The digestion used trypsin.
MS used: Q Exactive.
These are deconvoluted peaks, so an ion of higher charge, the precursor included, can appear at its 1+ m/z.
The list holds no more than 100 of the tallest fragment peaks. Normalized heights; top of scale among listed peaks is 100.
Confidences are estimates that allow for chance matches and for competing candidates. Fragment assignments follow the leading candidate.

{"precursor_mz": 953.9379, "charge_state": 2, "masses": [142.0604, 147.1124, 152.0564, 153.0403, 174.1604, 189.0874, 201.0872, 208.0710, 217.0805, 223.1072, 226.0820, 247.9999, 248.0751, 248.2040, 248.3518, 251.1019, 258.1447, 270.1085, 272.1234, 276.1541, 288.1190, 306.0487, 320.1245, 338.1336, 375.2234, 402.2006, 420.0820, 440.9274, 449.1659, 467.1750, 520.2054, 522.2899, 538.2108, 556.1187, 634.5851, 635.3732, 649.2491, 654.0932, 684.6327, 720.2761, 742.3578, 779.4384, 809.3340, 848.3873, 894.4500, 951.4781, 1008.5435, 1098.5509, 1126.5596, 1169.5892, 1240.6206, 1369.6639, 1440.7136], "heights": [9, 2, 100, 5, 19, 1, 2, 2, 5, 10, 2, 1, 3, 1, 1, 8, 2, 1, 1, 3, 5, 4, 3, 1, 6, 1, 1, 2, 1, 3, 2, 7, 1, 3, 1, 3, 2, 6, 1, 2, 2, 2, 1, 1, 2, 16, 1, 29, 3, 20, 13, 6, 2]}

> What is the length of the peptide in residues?
Peptide length = 18 residues.

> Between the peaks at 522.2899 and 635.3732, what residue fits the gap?
The spacing comes out at 113.0833. That corresponds to leucine or isoleucine (L/I), residue mass 113.0841.

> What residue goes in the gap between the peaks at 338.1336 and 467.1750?
It works out to 129.0414, which fits glutamate (E) (residue mass 129.0426).

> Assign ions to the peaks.
147.11 y1 +K, 276.15 y2 +E, 375.22 y3 +V, 522.29 y4 +F, 635.37 y5 +L, 779.44 y7 +GS, 894.45 y8 +D, 951.48 y9 +G, 1098.55 y10 +F, 1169.59 y11 +A, 1240.62 y12 +A, 1369.66 y13 +Q[Deamidated], 1440.71 y14 +A, 251.10 b2 +SY, 338.13 b3 +S, 467.18 b4 +E, 538.21 b5 +A, 809.33 b8 +Q[Deamidated]AA, 258.14 y2-H2O, 320.12 b3-H2O, 449.17 b4-H2O, 520.21 b5-H2O, 649.25 b6-H2O, 720.28 b7-H2O, 223.11 a2, 189.09 SE-CO internal, 201.09 EA internal, 217.08 SE internal, 270.11 SEA-H2O internal, 272.12 AQ[Deamidated]A internal, 288.12 SEA internal

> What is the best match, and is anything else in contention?
SYSEAQ[Deamidated]AAFGDGSLFVEK
ID confidence: confident
Alternatives: n/a

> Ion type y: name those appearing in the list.
y1, y2, y3, y4, y5, y7, y8, y9, y10, y11, y12, y13 and y14.

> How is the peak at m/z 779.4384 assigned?
The peak at m/z 779.4384 comes from y7, that is, the last 7 residues (GSLFVEK), charge 1+.

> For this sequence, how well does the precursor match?
The error is -1.0 ppm, given a calculated m/z of 953.9389.

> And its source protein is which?
Pyruvate carboxylase 1 (pyc-1, O17732), residues 215 to 232.